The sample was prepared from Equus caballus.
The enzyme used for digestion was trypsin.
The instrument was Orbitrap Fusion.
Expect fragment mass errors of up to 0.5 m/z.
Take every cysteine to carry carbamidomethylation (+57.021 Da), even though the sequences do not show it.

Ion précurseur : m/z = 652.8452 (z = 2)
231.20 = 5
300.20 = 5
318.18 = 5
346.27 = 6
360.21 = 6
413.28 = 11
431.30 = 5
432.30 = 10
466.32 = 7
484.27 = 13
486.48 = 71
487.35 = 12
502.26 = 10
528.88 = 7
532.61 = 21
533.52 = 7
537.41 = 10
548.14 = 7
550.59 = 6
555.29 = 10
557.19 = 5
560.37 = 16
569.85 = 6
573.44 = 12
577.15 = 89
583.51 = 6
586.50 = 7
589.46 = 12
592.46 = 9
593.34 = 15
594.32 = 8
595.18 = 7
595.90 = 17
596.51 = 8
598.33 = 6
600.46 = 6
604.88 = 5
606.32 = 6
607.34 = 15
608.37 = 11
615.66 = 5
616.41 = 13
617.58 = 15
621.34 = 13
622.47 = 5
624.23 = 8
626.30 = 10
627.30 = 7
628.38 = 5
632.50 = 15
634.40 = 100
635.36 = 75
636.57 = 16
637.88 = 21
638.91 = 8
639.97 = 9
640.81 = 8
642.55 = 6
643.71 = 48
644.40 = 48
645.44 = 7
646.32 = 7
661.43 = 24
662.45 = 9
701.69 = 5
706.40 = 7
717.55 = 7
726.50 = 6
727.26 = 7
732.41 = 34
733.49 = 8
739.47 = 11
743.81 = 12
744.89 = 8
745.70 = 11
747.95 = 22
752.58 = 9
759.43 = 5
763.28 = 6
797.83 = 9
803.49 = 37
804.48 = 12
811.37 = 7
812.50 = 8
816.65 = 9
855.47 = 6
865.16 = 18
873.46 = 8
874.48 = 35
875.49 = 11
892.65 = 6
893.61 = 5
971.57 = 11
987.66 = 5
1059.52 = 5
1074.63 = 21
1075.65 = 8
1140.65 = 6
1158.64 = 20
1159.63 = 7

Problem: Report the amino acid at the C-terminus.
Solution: It is lysine (K).

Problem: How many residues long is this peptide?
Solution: Number of residues: 12.

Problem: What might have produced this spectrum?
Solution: TESIAAATQWVK - confident, 99%

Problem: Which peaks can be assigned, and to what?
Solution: 231.20 [b_2], 300.20 [b_3-H2O], 318.18 [b_3], 413.28 [b_4-H2O], 431.30 [b_4], 432.30 [y_3], 484.27 [b_5-H2O], 502.26 [b_5], 555.29 [b_6-H2O], 560.37 [y_4], 573.44 [b_6], 616.41 [a_7], 626.30 [b_7-H2O], 643.71 [precursor-H2O++], 661.43 [y_5], 662.45 [y_5 13C], 732.41 [y_6], 733.49 [y_6 13C], 803.49 [y_7], 804.48 [y_7 13C], 855.47 [b_9-H2O], 873.46 [b_9], 874.48 [y_8], 875.49 [y_8 13C], 987.66 [y_9], 1059.52 [b_10], 1074.63 [y_10], 1075.65 [y_10 13C], 1140.65 [b_11-H2O], 1158.64 [b_11], 1159.63 [b_11 13C]

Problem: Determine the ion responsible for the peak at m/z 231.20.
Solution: Ion: b_2. m/z: 231.20. Corresponds to the first 2 residues (TE), charge 1+.